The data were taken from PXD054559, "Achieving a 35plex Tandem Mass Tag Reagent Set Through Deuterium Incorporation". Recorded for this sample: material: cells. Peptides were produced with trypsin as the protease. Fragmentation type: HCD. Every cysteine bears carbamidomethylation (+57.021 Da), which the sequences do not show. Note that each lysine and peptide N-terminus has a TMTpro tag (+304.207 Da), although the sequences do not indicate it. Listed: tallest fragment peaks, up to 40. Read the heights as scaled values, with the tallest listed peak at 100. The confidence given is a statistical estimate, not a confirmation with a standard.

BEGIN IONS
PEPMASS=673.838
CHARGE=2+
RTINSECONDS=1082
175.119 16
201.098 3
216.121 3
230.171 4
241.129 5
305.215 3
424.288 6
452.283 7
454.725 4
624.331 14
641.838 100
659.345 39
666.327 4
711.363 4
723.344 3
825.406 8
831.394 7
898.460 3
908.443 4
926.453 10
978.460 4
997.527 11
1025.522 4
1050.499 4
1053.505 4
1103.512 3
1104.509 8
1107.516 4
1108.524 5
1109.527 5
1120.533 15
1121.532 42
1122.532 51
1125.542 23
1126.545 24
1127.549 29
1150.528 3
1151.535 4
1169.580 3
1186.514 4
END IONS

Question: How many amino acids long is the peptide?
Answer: It contains 9 residues.

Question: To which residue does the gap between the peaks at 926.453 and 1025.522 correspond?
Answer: The gap comes to 99.069. The residue that fits is valine (V), residue mass 99.068.

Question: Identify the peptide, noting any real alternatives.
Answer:
  FGDSNTVM[Oxidation]R, almost certain, 99%

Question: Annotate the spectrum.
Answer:
y1	175.119
y6	723.344
b1	452.283
b3	624.331
b4	711.363
b5	825.406
b6	926.453
b7	1025.522
y6-CH4SO	659.345
y8-CH4SO	831.394
b6-H2O	908.443
a1	424.288
a6	898.460
a7	997.527
precursor-CH4SO++	641.838
cleaved tag	305.215

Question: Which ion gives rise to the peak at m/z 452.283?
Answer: That's b1 at m/z 452.283, in other words the first residue (F), charge 1+.

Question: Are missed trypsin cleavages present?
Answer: Zero missed sites.

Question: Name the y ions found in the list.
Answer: y1 and y6.